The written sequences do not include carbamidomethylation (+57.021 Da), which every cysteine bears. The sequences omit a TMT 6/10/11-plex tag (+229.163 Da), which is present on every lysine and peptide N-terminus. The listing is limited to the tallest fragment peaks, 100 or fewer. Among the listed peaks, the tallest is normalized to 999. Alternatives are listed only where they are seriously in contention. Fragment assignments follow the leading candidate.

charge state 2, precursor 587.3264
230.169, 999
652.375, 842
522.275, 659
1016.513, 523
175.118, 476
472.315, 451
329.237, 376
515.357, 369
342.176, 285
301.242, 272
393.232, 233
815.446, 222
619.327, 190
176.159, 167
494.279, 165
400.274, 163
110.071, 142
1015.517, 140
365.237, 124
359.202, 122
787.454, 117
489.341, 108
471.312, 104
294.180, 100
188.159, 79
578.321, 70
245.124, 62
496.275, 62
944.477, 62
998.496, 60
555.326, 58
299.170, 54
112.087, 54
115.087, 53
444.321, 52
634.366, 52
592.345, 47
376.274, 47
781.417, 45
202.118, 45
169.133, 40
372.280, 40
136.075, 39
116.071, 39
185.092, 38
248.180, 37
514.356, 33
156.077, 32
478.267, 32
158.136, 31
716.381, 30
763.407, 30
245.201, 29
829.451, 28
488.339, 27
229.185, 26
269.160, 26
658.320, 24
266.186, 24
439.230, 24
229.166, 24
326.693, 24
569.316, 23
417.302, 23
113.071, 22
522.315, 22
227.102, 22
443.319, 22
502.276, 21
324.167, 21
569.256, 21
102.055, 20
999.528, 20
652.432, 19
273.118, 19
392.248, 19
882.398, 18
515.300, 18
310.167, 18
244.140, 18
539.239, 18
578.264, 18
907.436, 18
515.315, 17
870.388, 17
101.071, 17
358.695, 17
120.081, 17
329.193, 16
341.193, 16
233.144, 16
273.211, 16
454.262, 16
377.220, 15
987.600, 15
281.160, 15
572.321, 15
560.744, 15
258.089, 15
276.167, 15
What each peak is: {"230.169": "tag ion", "652.375": "y6", "522.275": "b2", "175.118": "y1", "342.176": "y3-17", "393.232": "b1", "815.446": "b5", "619.327": "b3", "494.279": "a2", "365.237": "a1", "359.202": "y3", "787.454": "a5", "294.180": "internal-PPV", "578.321": "precursor-18(2+)", "245.124": "y2-17", "555.326": "y5", "112.087": "immonium R-17", "634.366": "y6-18", "781.417": "y7", "136.075": "immonium Y", "478.267": "internal-PPVPS", "716.381": "b4", "763.407": "y7-18", "269.160": "y5-18(2+)", "326.693": "y6(2+)", "102.055": "immonium E", "999.528": "b7", "244.140": "y2-18", "341.193": "y3-18"}
Top hit: YEPPVPSR
How sure: 98%
Modifications: only the fixed ones; Molecular formula: C51[13C]4H85N12[15N]O15; Calculated monoisotopic mass: 1172.6393 Da; Precursor mass error: -0.9 ppm; Share of listed intensity explained: 53%; Backbone bonds with an ion: 6 of 7; Protein match: 26S proteasome regulatory subunit 4 (NEMVEDRAFT_v1g176351, A7T284); Species: Nematostella vectensis

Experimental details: Organism(s): Nematostella vectensis. Sample details: material: decellularized mesoglea (extracellular matrix). Enzymatic digestion was performed using trypsin. MS instrument: Q Exactive.